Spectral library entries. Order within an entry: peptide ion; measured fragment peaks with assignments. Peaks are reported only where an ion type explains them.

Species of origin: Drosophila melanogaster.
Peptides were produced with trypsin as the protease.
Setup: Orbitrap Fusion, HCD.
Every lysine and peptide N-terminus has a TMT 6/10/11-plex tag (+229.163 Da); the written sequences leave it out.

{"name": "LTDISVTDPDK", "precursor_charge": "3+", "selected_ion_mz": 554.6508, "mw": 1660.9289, "ions": [[183.113, 4, "internal-IS-H2O"], [185.092, 6, "internal-DP-CO"], [201.124, 3, "internal-IS"], [213.087, 5, "internal-DP"], [217.082, 3, "internal-TD"], [230.170, 38, "intact tag"], [294.681, 35, "y3++"], [315.259, 5, "a1"], [343.254, 11, "b1"], [352.196, 3, "y4++"], [376.276, 71, "y1"], [444.302, 7, "b2"], [491.303, 51, "y2"], [559.329, 92, "b3"], [588.356, 100, "y3"], [644.419, 4, "a4"], [672.414, 38, "b4"], [703.383, 11, "y4"], [731.451, 6, "a5"], [741.435, 61, "b5-H2O"], [759.446, 60, "b5"], [804.431, 10, "y5"], [830.519, 4, "a6"], [840.504, 5, "b6-H2O"], [858.515, 7, "b6"], [1074.589, 6, "b8"]]}
Posterior probability: 0.99

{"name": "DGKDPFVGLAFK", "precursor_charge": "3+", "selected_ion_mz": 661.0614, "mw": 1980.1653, "ions": [[120.081, 3, "imm F"], [217.133, 2, "internal-PF-CO"], [230.170, 29, "intact tag"], [245.128, 2, "internal-PF"], [345.197, 7, "b1"], [376.275, 21, "y1"], [428.749, 2, "b4-H2O++"], [437.755, 100, "b4++"], [486.281, 3, "b5++"], [523.343, 19, "y2"], [530.313, 5, "internal-GKD"], [559.815, 14, "b6++"], [585.340, 2, "internal-PFVGLA"], [594.380, 19, "y3"], [609.349, 6, "b7++"], [609.851, 7, "b7++ isotope"], [637.860, 11, "b8++"], [638.361, 12, "b8++ isotope"], [694.402, 4, "b9++"], [694.903, 6, "b9++ isotope"], [707.464, 5, "y4"], [729.920, 4, "b10++"], [730.422, 6, "b10++ isotope"], [764.486, 24, "y5"], [818.996, 2, "y11++"], [863.554, 8, "y6"], [874.503, 9, "b4"], [1107.674, 20, "y8"], [1108.677, 24, "y8 isotope"]]}
Posterior probability: 0.99

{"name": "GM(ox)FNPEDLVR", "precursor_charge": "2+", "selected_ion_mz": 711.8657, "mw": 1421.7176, "ions": [[158.093, 3, "y1-NH3"], [175.119, 21, "y1"], [230.170, 19, "intact tag"], [257.161, 4, "y2-NH3"], [259.197, 2, "a1"], [274.188, 2, "y2"], [287.192, 5, "b1"], [342.130, 11, "internal-PED"], [370.229, 4, "b2-CH4SO"], [370.245, 2, "y3-NH3"], [387.272, 30, "y3"], [434.228, 2, "b2"], [455.214, 3, "internal-PEDL"], [502.299, 9, "y4"], [517.298, 5, "b3-CH4SO"], [631.341, 24, "y5"], [679.868, 100, "parent-CH4SO++"], [695.339, 7, "b4"], [728.395, 10, "y6"], [825.411, 3, "y7-NH3"], [842.438, 4, "y7"], [857.437, 5, "b6-CH4SO"], [972.464, 28, "b7-CH4SO"], [989.506, 7, "y8"], [1036.462, 5, "b7"], [1072.545, 3, "y9-CH4SO"], [1085.548, 6, "b8-CH4SO"]]}
Posterior probability: 0.99